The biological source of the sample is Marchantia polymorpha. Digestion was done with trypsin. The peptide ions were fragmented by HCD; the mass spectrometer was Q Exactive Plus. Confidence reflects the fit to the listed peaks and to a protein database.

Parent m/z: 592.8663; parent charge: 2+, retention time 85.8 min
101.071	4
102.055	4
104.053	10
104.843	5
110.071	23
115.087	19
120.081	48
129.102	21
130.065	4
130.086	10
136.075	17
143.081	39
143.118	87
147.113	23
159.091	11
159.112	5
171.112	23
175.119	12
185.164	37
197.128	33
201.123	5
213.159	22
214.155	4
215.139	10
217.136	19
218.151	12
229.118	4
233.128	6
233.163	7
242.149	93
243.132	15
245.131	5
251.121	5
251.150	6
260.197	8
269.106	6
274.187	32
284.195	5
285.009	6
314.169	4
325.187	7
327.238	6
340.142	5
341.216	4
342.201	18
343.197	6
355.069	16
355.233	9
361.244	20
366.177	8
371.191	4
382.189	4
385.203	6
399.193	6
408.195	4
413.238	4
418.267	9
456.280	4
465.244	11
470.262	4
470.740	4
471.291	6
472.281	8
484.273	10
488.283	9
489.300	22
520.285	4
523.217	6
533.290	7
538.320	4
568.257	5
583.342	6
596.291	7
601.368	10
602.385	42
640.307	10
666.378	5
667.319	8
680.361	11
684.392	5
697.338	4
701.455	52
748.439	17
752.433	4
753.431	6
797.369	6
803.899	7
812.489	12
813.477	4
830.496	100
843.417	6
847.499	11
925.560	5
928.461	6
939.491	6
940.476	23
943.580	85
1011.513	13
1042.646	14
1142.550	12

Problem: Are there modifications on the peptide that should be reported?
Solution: No modifications to list.

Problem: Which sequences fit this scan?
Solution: AAVLEVLQTLK
Confidence: high

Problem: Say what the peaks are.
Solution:
101.071 → imm. Q
102.055 → imm. E
115.087 → a2
129.102 → y1-H2O
130.086 → y1-NH3
143.081 → b2
147.113 → y1
185.164 → int. VL-CO
197.128 → int. TL-H2O
201.123 → int. EV-CO
213.159 → int. VL
214.155 → a3
215.139 → int. TL
229.118 → int. EV
242.149 → b3
243.132 → int. LE
260.197 → y2
284.195 → int. AVL
325.187 → int. LQT-H2O
327.238 → a4
341.216 → int. VLQ
342.201 → int. VLE
343.197 → int. LQT
355.233 → b4
361.244 → y3
413.238 → int. AVLE
456.280 → a5
470.262 → int. EVLQ
471.291 → y4-H2O
484.273 → b5
489.300 → y4
583.342 → b6
602.385 → y5
701.455 → y6
812.489 → y7-H2O
813.477 → y7-NH3
830.496 → y7
943.580 → y8
1042.646 → y9
Probable second peptide in the scan: GLVDIHMAPYFDSIAK (3+), giving b2 171.112, y2 218.151, y4 418.267, y5 533.290, y6 680.361, y7 843.417, y8 940.476, y9 1011.513, y10 1142.550